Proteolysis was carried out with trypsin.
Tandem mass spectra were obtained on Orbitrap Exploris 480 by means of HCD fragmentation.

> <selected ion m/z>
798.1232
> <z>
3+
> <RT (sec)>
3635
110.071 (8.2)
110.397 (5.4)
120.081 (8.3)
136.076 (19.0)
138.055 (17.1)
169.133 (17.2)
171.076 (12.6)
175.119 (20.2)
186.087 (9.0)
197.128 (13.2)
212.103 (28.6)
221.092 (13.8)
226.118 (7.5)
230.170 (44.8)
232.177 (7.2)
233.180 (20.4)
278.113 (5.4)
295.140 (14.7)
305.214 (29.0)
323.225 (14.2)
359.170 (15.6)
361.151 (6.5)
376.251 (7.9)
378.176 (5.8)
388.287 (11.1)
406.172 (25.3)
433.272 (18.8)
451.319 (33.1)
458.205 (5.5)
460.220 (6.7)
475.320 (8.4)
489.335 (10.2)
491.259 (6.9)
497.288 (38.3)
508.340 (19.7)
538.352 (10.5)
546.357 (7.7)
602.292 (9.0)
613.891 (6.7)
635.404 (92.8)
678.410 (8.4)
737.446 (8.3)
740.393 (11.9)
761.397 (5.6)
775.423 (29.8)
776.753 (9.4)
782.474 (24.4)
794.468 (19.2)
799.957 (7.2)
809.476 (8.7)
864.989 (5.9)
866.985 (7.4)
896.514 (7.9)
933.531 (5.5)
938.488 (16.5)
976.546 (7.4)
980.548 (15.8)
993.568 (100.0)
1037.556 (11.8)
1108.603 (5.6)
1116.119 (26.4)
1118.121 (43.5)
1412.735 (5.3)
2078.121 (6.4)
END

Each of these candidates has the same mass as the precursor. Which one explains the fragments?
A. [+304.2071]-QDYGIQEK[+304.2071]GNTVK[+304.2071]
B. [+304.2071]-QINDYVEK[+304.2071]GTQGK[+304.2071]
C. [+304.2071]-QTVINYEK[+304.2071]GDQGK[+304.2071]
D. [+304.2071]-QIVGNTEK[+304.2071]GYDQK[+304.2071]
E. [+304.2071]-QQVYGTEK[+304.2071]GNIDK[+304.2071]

Answer: B

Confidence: 0.99
Identified fragments:
451.319,y1
508.340,y2
737.446,y4
794.468,y5
613.891,y6++
678.410,y7++
809.476,y9++
866.985,y10++
980.548,y12++
433.272,b1
546.357,b2
775.423,b4
938.488,b5
1037.556,b6
799.957,b8++
136.076,imm(Y)
305.214,whole tag